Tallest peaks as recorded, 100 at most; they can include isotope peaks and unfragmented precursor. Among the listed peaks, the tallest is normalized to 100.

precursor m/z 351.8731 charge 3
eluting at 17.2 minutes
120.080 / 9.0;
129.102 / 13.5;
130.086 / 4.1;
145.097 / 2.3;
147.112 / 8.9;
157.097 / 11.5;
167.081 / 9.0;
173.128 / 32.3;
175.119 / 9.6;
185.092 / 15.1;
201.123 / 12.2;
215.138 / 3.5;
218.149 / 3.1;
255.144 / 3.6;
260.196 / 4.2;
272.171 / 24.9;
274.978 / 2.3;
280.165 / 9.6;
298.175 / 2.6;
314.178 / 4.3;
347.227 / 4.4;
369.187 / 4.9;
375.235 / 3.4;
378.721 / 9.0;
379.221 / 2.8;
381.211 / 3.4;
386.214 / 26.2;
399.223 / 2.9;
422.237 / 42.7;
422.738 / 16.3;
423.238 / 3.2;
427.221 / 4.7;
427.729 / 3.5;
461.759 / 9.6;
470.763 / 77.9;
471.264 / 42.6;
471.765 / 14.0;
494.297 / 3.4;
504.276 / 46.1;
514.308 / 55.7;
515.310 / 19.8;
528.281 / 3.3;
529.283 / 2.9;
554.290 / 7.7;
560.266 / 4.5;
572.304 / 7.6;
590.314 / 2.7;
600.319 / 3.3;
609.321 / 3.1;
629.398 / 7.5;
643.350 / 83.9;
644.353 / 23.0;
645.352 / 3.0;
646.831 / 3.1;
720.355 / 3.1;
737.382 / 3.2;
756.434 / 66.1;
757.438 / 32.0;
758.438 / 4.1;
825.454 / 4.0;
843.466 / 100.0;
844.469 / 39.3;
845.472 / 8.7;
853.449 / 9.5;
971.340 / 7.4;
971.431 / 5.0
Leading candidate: IPSLEKNPR
How sure: near certain, 99%
Molecular formula: C46H80N14O14
Monoisotopic mass: 1052.5978 Da
Error: -0.4 ppm
Matched intensity: 81%
Backbone bonds with an ion: 8 of 8
Observed mass: 1052.597 Da
Peaks accounted for: 157.097 is internal PS-CO; 167.081 is internal PS-H2O; 173.128 is internal SL-CO; 175.119 is y1; 185.092 is internal PS; 201.123 is internal SL; 255.144 is y2-NH3; 272.171 is y2; 280.165 is b3-H2O; 298.175 is b3; 314.178 is y8+++; 369.187 is y3-NH3; 378.721 is y6++; 379.221 is y6++ 13C; 386.214 is y3; 422.237 is y7++; 422.738 is y7++ 13C; 423.238 is y7++ 13C2; 427.221 is internal PSLE; 461.759 is y8-H2O++; 470.763 is y8++; 471.264 is y8++ 13C; 471.765 is y8++ 13C2; 514.308 is y4; 515.310 is y4 13C; 643.350 is y5; 644.353 is y5 13C; 645.352 is y5 13C2; 756.434 is y6; 757.438 is y6 13C; 758.438 is y6 13C2; 825.454 is y7-H2O; 843.466 is y7; 844.469 is y7 13C; 845.472 is y7 13C2
Looks chimeric with: STKQDFSIK [z=3] - 147.112 is y1; 260.196 is y2; 347.227 is y3; 494.297 is y4; 560.266 is b5; 609.321 is y5; 737.382 is y6

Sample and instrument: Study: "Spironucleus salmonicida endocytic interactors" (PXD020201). The sample analysed here came from Spironucleus salmonicida. Recorded for this sample: extract: native anti-HA co-immunoprecipitation eluate. For digestion, trypsin was used. What were the spectra measured on? Orbitrap Fusion Lumos.